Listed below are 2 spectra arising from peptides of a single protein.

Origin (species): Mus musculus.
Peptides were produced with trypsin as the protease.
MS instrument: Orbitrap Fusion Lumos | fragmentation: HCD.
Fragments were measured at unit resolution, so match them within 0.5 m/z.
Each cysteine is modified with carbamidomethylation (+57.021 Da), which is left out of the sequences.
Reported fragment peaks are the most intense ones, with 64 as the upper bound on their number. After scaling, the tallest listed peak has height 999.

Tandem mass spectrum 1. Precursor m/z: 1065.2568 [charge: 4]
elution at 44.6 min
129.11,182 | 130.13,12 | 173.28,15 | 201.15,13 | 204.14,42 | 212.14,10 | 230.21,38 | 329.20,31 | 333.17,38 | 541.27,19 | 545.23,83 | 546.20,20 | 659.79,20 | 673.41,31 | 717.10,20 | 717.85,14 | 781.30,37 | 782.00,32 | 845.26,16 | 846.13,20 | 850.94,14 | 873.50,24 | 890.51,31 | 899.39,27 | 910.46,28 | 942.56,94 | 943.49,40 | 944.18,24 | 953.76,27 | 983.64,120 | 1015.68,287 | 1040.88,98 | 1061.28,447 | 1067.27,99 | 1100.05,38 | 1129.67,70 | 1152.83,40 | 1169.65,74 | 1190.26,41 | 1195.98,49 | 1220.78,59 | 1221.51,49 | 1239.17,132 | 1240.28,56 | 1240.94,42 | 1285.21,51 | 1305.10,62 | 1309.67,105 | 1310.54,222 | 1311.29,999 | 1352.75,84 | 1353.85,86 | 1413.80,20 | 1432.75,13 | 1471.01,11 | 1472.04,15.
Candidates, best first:
- VTKPDLVHQEAVDKEESYESSGEHESLTMESLKPDEGK: 0.99
Peak annotations:
  1310.54 y35^3
  129.11 y1-H2O
  1309.67 b35^3
  942.56 b25^3 or y25^3
  1352.75 b36^3
  545.23 y5
  1129.67 b10-H2O
  1220.78 y22^2
  1285.21 y23^2
  204.14 y2
  333.17 y3
  329.20 b3
  890.51 b8
  673.41 y6
  953.76 b17^2
  944.18 y17^2
  546.20 y5 M+1
  541.27 b5
  1432.75 b13
  201.15 b2

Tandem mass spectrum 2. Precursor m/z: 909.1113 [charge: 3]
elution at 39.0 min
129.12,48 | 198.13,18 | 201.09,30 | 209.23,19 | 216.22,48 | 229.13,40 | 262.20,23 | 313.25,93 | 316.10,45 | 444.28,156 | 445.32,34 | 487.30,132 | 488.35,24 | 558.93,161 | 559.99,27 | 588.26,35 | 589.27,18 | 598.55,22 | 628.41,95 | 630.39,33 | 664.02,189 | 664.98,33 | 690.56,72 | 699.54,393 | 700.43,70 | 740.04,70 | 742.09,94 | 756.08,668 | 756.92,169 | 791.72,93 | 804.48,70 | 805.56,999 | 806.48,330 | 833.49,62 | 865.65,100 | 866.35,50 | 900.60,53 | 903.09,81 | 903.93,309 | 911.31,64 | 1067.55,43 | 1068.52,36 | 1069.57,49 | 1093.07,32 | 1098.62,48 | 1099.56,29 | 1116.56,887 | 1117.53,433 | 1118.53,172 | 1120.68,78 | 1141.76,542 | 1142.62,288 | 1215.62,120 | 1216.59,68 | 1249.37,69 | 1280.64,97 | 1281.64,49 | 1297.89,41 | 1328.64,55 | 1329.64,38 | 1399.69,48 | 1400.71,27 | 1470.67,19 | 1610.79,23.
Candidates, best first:
- MPSKPGEDFEHAALVPDTSKTPQDK: 0.99
Peak annotations:
  805.56 b15^2
  1116.56 y10
  756.08 b14^2
  1141.76 y21^2
  1117.53 y10 M+1
  699.54 b13^2
  664.02 b12^2
  558.93 y10^2
  444.28 b4
  487.30 y4
  1215.62 y11
  865.65 y24^3
  628.41 b11^2
  804.48 y15^2
  1249.37 y23^2
  1216.59 y11 M+1
  1328.64 y12
  1069.57 b20^2
  129.12 y1-H2O
  1098.62 y10-H2O
  1399.69 y13
  316.10 b3
  1297.89 y24^2
  229.13 b2
  1329.64 y12 M+1
  588.26 y5
  445.32 b4 M+1
  1093.07 y20^2
  201.09 a2
  1400.71 y13 M+1
  488.35 y4 M+1
  262.20 y2
  589.27 y5 M+1

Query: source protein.
Microtubule-associated protein 2 (Map2, P20357).